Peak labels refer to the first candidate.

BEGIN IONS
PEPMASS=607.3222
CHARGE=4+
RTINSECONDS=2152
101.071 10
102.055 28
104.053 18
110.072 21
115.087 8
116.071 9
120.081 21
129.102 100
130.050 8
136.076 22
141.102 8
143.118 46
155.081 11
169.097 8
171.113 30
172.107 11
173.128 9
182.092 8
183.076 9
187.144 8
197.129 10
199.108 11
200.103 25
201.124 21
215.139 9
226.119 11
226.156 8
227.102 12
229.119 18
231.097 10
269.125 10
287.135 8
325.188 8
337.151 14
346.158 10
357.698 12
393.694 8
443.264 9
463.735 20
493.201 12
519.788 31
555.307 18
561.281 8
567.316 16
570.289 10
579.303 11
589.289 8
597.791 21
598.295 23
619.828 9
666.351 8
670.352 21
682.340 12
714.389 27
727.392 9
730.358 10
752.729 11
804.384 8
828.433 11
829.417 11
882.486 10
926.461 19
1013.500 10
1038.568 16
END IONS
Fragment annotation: imm(E) 102.055, imm(H) 110.072, y1-H2O 130.050, a2 143.118, b2 171.113, y2-NH3 287.135, internal-PLN 325.188, y6^2+ 357.698, internal-PEEH 493.201, y9^2+ 519.788, y10^2+ 555.307, y11^2+ 619.828, y12^2+ 670.352, y6 714.389, y20^3+ 752.729, y7 828.433, y16^2+ 882.486, y9 1038.568
Best candidate: VAPEEHPTLLTEAPLNPKANRE
Match probability: 0.90
Modifications: none
Molecular formula: C106H172N30O35
Precursor mass error: -0.2 ppm
Share of listed intensity explained: 33%
Cleavages seen: 8 of 21
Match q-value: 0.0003
Observed mass: 2425.260 Da

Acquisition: The sample analysed here came from Siniperca chuatsi. Sample conditions: material: fermented fish (Chouguiyu); treatment: spontaneous fermentation; time: 8 days fermentation; extract: peptide extract (0.01 M HCl, ethanol deproteinised). The experiment did not involve protease digestion of the sample. Fragmentation was carried out by HCD, with Q Exactive HF as the instrument.